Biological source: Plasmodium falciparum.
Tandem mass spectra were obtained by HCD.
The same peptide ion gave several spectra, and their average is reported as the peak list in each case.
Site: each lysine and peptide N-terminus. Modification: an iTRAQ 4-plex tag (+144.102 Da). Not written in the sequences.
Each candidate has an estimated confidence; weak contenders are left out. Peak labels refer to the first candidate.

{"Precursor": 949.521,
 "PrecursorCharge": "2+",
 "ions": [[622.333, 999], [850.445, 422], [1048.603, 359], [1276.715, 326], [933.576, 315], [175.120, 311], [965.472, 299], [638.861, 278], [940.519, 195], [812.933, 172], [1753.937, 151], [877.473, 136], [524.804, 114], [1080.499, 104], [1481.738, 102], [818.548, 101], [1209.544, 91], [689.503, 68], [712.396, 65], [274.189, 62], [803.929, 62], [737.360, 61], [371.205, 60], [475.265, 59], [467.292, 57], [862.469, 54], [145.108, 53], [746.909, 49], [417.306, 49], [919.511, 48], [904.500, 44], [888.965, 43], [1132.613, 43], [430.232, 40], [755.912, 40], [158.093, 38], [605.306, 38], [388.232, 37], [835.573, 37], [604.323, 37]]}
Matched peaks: 175.120 is y1; 274.189 is y2; 388.232 is y3; 475.265 is y4; 622.333 is y5; 737.360 is y6; 850.445 is y7; 965.472 is y8; 1080.499 is y9; 1209.544 is y10; 1481.738 is y11; 417.306 is b1; 689.503 is b2; 818.548 is b3; 933.576 is b4; 1048.603 is b5; 1276.715 is b7; 638.861 is b7²⁺; 712.396 is b8²⁺; 755.912 is b9²⁺; 812.933 is b10²⁺; 862.469 is b11²⁺; 158.093 is y1-NH3; 371.205 is y3-NH3; 604.323 is y5-H2O; 605.306 is y5-NH3; 746.909 is b9-H2O²⁺; 803.929 is b10-H2O²⁺; 940.519 is p-H2O²⁺; 145.108 is tag ion
Suggested sequence: KKEDDLDFSNVR - 99%
PTMs: only the fixed ones
Share of listed intensity explained: 87%
Cleavages seen: 11 of 11
Protein: Uncharacterized protein PF3D7_1120000 (PF11_0207, Q8IIG7)
Protein's organism: Plasmodium falciparum
Residues whose order the peaks leave open: none